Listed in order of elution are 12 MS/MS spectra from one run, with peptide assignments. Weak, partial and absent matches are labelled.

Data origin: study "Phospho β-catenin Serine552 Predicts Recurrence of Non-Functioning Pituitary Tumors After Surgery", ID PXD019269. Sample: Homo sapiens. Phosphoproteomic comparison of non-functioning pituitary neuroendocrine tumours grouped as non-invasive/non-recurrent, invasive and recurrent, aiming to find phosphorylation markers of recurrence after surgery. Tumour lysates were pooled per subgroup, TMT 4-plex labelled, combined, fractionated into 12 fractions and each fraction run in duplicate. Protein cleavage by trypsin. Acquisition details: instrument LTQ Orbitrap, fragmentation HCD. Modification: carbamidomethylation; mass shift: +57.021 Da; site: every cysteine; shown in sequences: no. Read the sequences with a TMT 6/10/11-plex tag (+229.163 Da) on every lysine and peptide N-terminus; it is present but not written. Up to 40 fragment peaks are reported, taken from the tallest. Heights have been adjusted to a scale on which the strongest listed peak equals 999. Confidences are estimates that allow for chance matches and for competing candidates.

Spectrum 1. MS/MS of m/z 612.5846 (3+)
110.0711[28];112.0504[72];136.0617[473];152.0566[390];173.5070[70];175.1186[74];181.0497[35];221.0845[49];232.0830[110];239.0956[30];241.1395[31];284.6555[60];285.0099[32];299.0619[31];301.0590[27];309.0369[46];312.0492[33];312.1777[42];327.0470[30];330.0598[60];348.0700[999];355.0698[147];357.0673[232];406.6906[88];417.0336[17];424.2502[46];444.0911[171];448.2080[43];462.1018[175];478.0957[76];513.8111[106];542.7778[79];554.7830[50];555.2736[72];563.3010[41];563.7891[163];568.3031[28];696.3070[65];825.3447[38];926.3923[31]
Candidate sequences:
1) GHGSEDTEDS(ph)AEHR	70%
2) GHGSEDT(ph)EDSAEHR	20%
Interpreted peaks (best match): immonium H at 110.0711; y1 at 175.1186; b3++ at 241.1395; b4++ at 284.6555; y2 at 312.1777; b6++ at 406.6906; b2 at 424.2502; b7-H2O++ at 448.2080; b4 at 568.3031; y6-H3PO4 at 696.3070; y7-H3PO4 at 825.3447; y8-H3PO4 at 926.3923

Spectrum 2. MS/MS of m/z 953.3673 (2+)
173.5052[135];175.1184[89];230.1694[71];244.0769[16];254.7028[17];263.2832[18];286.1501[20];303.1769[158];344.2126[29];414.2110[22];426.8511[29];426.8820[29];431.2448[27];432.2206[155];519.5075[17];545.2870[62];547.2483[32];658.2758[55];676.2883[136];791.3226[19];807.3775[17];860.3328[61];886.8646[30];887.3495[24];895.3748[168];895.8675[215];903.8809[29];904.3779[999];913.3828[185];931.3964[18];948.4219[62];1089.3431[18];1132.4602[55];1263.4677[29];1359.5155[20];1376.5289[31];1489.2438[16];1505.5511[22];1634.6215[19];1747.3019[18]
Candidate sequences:
1) NSNSNSDS(ph)DEDEQR	99%
Precursor error: -1.2 ppm | Explained intensity: 67%
Interpreted peaks: y1 at 175.1184; cleaved tag at 230.1694; y2-NH3 at 286.1501; y2 at 303.1769; b1 at 344.2126; y3-H2O at 414.2110; b2 at 431.2448; y3 at 432.2206; b3 at 545.2870; y4 at 547.2483; y5-H2O at 658.2758; y5 at 676.2883; y6 at 791.3226; y7-H3PO4 at 860.3328; precursor-H3PO4++ at 904.3779; b7-NH3 at 931.3964; b7 at 948.4219; b9-H3PO4 at 1132.4602; y11-H3PO4 at 1263.4677; b11-H3PO4 at 1376.5289

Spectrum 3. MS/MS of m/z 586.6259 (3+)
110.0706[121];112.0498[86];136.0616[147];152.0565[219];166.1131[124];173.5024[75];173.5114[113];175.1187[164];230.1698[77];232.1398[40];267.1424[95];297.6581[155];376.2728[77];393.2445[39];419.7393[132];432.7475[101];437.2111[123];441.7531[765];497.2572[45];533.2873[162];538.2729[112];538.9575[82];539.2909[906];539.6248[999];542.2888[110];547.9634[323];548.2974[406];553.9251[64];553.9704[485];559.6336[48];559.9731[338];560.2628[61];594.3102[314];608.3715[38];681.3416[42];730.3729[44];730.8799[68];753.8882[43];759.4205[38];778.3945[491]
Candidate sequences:
1) ARPASTS(ph)PSPGAHGR	80%
2) ARPAS(ph)TSPSPGAHGR	5%
Interpreted peaks (best match): immonium H at 110.0706; y1 at 175.1187; cleaved tag at 230.1698; y2 at 232.1398; y6++ at 297.6581; b7-H3PO4++ at 441.7531; y5 at 497.2572; precursor-H3PO4+++ at 553.9704; y6 at 594.3102; b4-NH3 at 608.3715; y7 at 681.3416; y8 at 778.3945

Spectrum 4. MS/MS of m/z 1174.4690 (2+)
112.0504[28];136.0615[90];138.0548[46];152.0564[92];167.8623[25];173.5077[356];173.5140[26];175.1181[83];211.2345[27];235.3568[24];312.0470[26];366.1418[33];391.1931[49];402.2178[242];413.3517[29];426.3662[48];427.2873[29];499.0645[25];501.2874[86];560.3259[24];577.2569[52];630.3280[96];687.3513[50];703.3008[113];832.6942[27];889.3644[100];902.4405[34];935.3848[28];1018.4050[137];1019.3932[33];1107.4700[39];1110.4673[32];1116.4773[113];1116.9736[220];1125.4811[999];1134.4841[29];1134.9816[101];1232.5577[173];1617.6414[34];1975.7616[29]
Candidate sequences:
1) GDVEGSQSQDEGEGS(ph)GESER	99%
Precursor error: -2.3 ppm | Explained intensity: 58%
Interpreted peaks: y1 at 175.1181; y3 at 391.1931; b2 at 402.2178; b3 at 501.2874; y5 at 577.2569; b4 at 630.3280; b5 at 687.3513; y7-H3PO4 at 703.3008; y9-H3PO4 at 889.3644; b7 at 902.4405; y10-H3PO4 at 1018.4050; precursor-H3PO4++ at 1125.4811; b10 at 1232.5577

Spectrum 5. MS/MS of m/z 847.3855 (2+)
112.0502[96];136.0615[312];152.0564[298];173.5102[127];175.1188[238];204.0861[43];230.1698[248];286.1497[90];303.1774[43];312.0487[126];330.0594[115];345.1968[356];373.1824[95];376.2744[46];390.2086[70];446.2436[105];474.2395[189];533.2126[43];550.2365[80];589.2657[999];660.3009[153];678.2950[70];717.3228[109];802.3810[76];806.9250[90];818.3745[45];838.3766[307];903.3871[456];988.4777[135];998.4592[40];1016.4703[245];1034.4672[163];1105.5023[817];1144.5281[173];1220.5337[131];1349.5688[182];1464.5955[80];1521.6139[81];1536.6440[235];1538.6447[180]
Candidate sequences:
1) DEDAGEGIQCSQR	99%
Precursor error: -0.7 ppm | Explained intensity: 74%
Interpreted peaks: y1 at 175.1188; cleaved tag at 230.1698; y2-NH3 at 286.1497; y2 at 303.1774; b1 at 345.1968; y3-NH3 at 373.1824; y3 at 390.2086; a2 at 446.2436; b2 at 474.2395; y4-NH3 at 533.2126; y4 at 550.2365; b3 at 589.2657; b4 at 660.3009; y5 at 678.2950; b5 at 717.3228; precursor-H2O++ at 838.3766; b7 at 903.3871; a8 at 988.4777; b8-H2O at 998.4592; b8 at 1016.4703; y9 at 1034.4672; y10 at 1105.5023; b9 at 1144.5281; y11 at 1220.5337; y12 at 1349.5688

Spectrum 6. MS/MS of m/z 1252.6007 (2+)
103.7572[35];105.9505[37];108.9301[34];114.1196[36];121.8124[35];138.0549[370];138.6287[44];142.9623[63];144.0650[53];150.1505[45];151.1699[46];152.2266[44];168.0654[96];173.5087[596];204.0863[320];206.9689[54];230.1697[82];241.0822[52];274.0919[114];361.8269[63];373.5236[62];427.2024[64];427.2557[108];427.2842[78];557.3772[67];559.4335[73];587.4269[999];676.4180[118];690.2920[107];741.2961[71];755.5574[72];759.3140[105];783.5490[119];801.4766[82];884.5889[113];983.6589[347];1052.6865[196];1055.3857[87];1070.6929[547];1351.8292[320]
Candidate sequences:
1) KPVTVSPTT(ph)PTS(ph)PTEGEAS	60%
2) KPVTVSPT(ph)TPTS(ph)PTEGEAS	25%
Interpreted peaks (best match): cleaved tag at 230.1697; a1 at 559.4335; b1 at 587.4269; b9-H3PO4++ at 676.4180; y7 at 690.2920; a3 at 755.5574; y8-H3PO4 at 759.3140; b3 at 783.5490; b4 at 884.5889; b5 at 983.6589; b6-H2O at 1052.6865; y10 at 1055.3857; b6 at 1070.6929; b9-H3PO4 at 1351.8292

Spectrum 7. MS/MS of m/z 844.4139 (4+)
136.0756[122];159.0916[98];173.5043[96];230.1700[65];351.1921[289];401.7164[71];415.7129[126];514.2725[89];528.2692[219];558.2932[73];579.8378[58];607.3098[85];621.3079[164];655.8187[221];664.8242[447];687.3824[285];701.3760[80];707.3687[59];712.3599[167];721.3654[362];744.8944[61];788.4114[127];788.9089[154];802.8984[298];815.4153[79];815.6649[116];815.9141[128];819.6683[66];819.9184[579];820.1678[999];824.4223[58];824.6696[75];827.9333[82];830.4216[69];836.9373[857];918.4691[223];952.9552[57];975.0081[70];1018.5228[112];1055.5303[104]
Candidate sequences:
1) ERADEPQWSLYPSDSQVS(ph)EEVKTR	50%
2) ERADEPQWSLYPSDSQVSEEVKT(ph)R	20%
3) ERADEPQWSLYPSDS(ph)QVSEEVKTR	15%
Interpreted peaks (best match): immonium Y at 136.0756; immonium W at 159.0916; cleaved tag at 230.1700; b4++ at 351.1921; b5++ at 415.7129; b7++ at 528.2692; y8-H3PO4++ at 579.8378; b8++ at 621.3079; b9-H2O++ at 655.8187; b9++ at 664.8242; y10-H3PO4++ at 687.3824; b4 at 701.3760; b10-H2O++ at 712.3599; b10++ at 721.3654; y11-H3PO4++ at 744.8944; y12-H3PO4++ at 788.4114; y12-H3PO4++ 13C at 788.9089; b11++ at 802.8984; precursor-H3PO4++++ at 819.9184; precursor-H3PO4++++ 13C at 820.1678; b5 at 830.4216; y13-H3PO4++ at 836.9373; y14-H3PO4++ at 918.4691; y15-H3PO4++ at 975.0081; y16-H3PO4++ at 1018.5228; b7 at 1055.5303

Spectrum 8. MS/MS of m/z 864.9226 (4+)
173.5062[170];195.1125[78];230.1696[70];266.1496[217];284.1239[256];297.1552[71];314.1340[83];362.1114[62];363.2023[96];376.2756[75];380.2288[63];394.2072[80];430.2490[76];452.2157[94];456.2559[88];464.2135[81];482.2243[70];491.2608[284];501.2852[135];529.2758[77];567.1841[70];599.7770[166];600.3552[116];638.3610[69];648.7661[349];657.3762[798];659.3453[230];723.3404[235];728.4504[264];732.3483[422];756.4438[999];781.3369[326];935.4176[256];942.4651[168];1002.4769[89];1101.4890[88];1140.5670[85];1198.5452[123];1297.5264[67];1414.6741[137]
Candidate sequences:
1) EAAVGVPPPAQPAPGEPTPPAPPS(ph)PDWTSSSR	90%
Precursor error: +0.3 ppm | Explained intensity: 79%
Interpreted peaks: internal PP at 195.1125; cleaved tag at 230.1696; internal PPA at 266.1496; internal PGE at 284.1239; internal PAQ at 297.1552; internal PPS(ph) at 362.1114; internal PPPA at 363.2023; internal PPAQ at 394.2072; b2 at 430.2490; internal PAPGE at 452.2157; internal PGEPT at 482.2243; internal PPPAQ at 491.2608; b3 at 501.2852; y11-H3PO4++ at 599.7770; b4 at 600.3552; y11++ at 648.7661; b5 at 657.3762; y6 at 723.3404; a6 at 728.4504; y14-H3PO4++ at 732.3483; b6 at 756.4438; y14++ at 781.3369; y8 at 935.4176; y10-H3PO4 at 1101.4890; y11-H3PO4 at 1198.5452

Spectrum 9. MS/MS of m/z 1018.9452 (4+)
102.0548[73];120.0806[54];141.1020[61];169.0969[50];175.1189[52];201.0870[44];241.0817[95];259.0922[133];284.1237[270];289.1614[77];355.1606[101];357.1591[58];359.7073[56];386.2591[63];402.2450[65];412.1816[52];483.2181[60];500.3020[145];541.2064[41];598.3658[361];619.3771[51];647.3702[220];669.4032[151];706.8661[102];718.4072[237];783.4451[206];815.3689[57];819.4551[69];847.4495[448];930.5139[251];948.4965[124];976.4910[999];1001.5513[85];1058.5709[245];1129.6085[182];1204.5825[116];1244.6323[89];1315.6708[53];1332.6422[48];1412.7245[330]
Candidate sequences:
1) GVNFAEEPMQSDS(ph)EDGEEEEAAPADAGAFNAPVINR	50%
2) GVNFAEEPMQS(ph)DSEDGEEEEAAPADAGAFNAPVINR	50%
Interpreted peaks (best match): immonium E at 102.0548; immonium F at 120.0806; internal AP-CO at 141.1020; internal AP at 169.0969; y1 at 175.1189; internal AE at 201.0870; internal EE-H2O at 241.0817; internal EE at 259.0922; internal PAD at 284.1237; y2 at 289.1614; internal APAD at 355.1606; internal PMQ at 357.1591; b2 at 386.2591; y3 at 402.2450; internal PADAG at 412.1816; internal PADAGA at 483.2181; b3 at 500.3020; y5 at 598.3658; a4 at 619.3771; b4 at 647.3702; y6 at 669.4032; y14++ at 706.8661; b5 at 718.4072; y7 at 783.4451; a6 at 819.4551; b6 at 847.4495; y8 at 930.5139; a7 at 948.4965; b7 at 976.4910; y9 at 1001.5513; y10 at 1058.5709; y11 at 1129.6085; b9 at 1204.5825; y12 at 1244.6323; y13 at 1315.6708; b10 at 1332.6422; y14 at 1412.7245

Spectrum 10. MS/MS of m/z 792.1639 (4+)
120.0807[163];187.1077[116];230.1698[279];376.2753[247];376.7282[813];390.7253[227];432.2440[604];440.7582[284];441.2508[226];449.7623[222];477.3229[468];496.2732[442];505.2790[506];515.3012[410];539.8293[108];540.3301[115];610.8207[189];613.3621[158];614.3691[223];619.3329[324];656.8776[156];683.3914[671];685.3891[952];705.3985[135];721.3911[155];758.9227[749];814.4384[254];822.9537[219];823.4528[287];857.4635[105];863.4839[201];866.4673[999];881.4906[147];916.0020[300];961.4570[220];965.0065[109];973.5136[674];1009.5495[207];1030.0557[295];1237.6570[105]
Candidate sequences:
1) LGDVS(ph)PTQIDVSQFGSFKEDTK	99%
Precursor error: +0.4 ppm | Explained intensity: 68%
Interpreted peaks: immonium F at 120.0807; internal VS at 187.1077; cleaved tag at 230.1698; y1 at 376.2753; y2 at 477.3229; b3 at 515.3012; y5++ at 539.8293; y5++ 13C at 540.3301; y6++ at 613.3621; b4 at 614.3691; y7++ at 656.8776; b5-H3PO4 at 683.3914; y8++ at 685.3891; y4 at 721.3911; y9++ at 758.9227; y10-NH3++ at 814.4384; y10++ at 822.9537; y10++ 13C at 823.4528; y11-H2O++ at 857.4635; y11++ at 866.4673; b7-H3PO4 at 881.4906; y12++ at 916.0020; b7-H2O at 961.4570; y13-NH3++ at 965.0065; y13++ at 973.5136; b8-H3PO4 at 1009.5495; y14++ at 1030.0557; b10-H3PO4 at 1237.6570

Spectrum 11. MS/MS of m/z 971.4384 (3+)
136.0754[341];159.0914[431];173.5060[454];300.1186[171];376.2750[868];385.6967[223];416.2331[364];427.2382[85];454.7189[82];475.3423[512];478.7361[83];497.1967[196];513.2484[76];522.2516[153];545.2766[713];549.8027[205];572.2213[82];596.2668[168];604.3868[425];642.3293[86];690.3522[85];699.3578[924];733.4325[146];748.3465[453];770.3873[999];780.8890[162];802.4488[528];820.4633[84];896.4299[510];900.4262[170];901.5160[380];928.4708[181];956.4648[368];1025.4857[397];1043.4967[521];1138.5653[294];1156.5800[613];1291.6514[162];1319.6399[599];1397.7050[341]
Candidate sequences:
1) ADEPQWSLYPSDS(ph)QVS(ph)EEVK	55%
2) ADEPQWSLYPS(ph)DSQVS(ph)EEVK	45%
Interpreted peaks (best match): immonium Y at 136.0754; immonium W at 159.0914; internal PSD at 300.1186; y1 at 376.2750; b2 at 416.2331; y2 at 475.3423; b3 at 545.2766; y3 at 604.3868; b4 at 642.3293; y4 at 733.4325; y11-H3PO4++ at 748.3465; b5 at 770.3873; y5-H3PO4 at 802.4488; y5 at 900.4262; y6-H3PO4 at 901.5160; a6 at 928.4708; b6 at 956.4648; b7-H2O at 1025.4857; b7 at 1043.4967; b8-H2O at 1138.5653; b8 at 1156.5800; a9 at 1291.6514; b9 at 1319.6399

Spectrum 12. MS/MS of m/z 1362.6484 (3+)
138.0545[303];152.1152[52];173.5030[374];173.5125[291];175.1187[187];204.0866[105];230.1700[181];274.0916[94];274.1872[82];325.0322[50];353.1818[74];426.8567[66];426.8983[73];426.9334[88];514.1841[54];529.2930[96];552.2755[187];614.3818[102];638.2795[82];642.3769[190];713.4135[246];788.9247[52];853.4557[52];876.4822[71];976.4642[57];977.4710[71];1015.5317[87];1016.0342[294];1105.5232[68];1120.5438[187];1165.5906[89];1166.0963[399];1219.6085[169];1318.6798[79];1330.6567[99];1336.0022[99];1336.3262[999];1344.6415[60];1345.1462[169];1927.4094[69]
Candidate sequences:
1) ANNIAYEDVVGGEDWNPVEEKIES(ph)QTQEEVR	60%
2) ANNIAYEDVVGGEDWNPVEEKIESQT(ph)QEEVR	25%
Interpreted peaks (best match): y1 at 175.1187; cleaved tag at 230.1700; y2 at 274.1872; b3 at 529.2930; a4 at 614.3818; b4 at 642.3769; b5 at 713.4135; b6 at 876.4822; b8 at 1120.5438; b9 at 1219.6085; b10 at 1318.6798